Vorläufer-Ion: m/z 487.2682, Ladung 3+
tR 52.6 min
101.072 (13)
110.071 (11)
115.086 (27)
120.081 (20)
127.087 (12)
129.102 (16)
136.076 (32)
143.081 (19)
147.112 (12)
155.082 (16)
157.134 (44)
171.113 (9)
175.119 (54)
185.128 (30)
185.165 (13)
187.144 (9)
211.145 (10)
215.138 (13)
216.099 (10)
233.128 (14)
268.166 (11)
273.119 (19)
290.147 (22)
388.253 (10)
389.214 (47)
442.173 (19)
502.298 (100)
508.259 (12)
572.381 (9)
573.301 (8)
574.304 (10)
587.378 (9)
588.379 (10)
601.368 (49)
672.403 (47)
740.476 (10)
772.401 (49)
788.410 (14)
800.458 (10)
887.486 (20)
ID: AAIGPYSQAVLVDR
Conf.: near certain
Also possible: none close
Modifications: none
Mass error: -0.2 ppm
Bond coverage: 10 of 13
From protein: 2-iminobutanoate/2-iminopropanoate deaminase (RIDA, Q3T114)
Species: Bos taurus
Precursor neutral mass: 1458.783 Da
Specificity: one end was not made by the enzyme
Order not shown by the fragments: I3-G4, P5-Y6
Assigned peaks: 175.119 [y1], 290.147 [y2], 389.214 [y3], 502.298 [y4], 601.368 [y5], 672.403 [y6], 800.458 [y7], 887.486 [y8], 574.304 [y10++], 143.081 [b2], 573.301 [b6], 273.119 [y2-NH3], 115.086 [a2], 127.087 [GP-CO internal], 155.082 [GP internal], 157.134 [AI-CO internal], 171.113 [IG internal], 185.128 [AI internal], 216.099 [SQ internal], 268.166 [IGP internal], 101.072 [imm. Q], 136.076 [imm. Y]

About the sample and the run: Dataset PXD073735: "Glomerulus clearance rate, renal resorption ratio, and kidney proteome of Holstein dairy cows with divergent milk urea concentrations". organism=Bos taurus. Sample details: strain: German Holstein; material: kidney cortex and medulla; medium: total mixed ration, 15% crude protein. Digest: trypsin. Instrument | Q Exactive HF.